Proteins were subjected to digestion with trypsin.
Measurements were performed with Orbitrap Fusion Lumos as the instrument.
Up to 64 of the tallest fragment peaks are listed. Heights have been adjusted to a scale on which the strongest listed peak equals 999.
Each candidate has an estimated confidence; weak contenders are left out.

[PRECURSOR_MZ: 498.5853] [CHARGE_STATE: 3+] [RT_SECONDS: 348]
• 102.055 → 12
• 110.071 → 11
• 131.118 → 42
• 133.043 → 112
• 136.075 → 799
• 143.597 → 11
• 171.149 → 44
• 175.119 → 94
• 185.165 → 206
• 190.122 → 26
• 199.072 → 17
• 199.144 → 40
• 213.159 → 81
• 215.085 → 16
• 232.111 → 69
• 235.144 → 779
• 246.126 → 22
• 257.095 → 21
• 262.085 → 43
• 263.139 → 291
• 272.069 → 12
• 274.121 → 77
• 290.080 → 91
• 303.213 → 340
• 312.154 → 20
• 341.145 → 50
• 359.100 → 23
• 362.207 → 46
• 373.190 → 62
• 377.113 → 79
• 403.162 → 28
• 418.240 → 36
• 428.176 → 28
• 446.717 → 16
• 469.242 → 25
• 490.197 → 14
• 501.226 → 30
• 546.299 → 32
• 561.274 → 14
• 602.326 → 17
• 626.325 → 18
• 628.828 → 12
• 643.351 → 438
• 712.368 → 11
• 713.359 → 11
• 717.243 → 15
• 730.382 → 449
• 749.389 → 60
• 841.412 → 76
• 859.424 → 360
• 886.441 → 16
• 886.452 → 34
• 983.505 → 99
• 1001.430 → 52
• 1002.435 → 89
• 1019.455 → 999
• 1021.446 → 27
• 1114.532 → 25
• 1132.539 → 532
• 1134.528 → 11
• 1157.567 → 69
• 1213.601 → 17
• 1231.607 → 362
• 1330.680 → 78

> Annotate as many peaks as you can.
| m/z | ion |
|---|---|
| 102.055 | Imm-E |
| 133.043 | Imm-C(cam) |
| 136.075 | Imm-Y |
| 143.597 | y_2-NH3++ |
| 171.149 | int(VV-CO) |
| 175.119 | y_1+ |
| 185.165 | int(VL-CO) |
| 199.144 | int(VV) |
| 213.159 | int(VL) |
| 235.144 | a_2+ |
| 246.126 | int(LC(cam)-CO) |
| 262.085 | int(C(cam)E-CO) |
| 263.139 | b_2+ |
| 272.069 | int(C(cam)E-H2O) |
| 274.121 | int(LC(cam)) |
| 290.080 | int(C(cam)E) |
| 303.213 | y_2+ |
| 341.145 | int(PQD) |
| 359.100 | int(C(cam)ES-H2O) |
| 362.207 | b_3+ |
| 373.190 | int(VLC(cam)) |
| 377.113 | int(C(cam)ES) |
| 403.162 | int(LC(cam)E) |
| 418.240 | y_3+ |
| 428.176 | int(SPQD) |
| 469.242 | int(PQDK) |
| 490.197 | int(LC(cam)ES) |
| 501.226 | y_8-H2O++ |
| 546.299 | y_4+ |
| 626.325 | y_5-NH3+ |
| 643.351 | y_5+ |
| 712.368 | y_6-H2O+ |
| 713.359 | y_6-NH3+ |
| 730.382 | y_6+ |
| 841.412 | y_7-H2O+ |
| 859.424 | y_7+ |
| 1002.435 | y_8-NH3+ |
| 1019.455 | y_8+ |
| 1114.532 | y_9-H2O+ |
| 1132.539 | y_9+ |
| 1213.601 | y_10-H2O+ |
| 1231.607 | y_10+ |
| 1330.680 | y_11+ |

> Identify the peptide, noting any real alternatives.
YVVLC(cam)ESPQDKR [99%]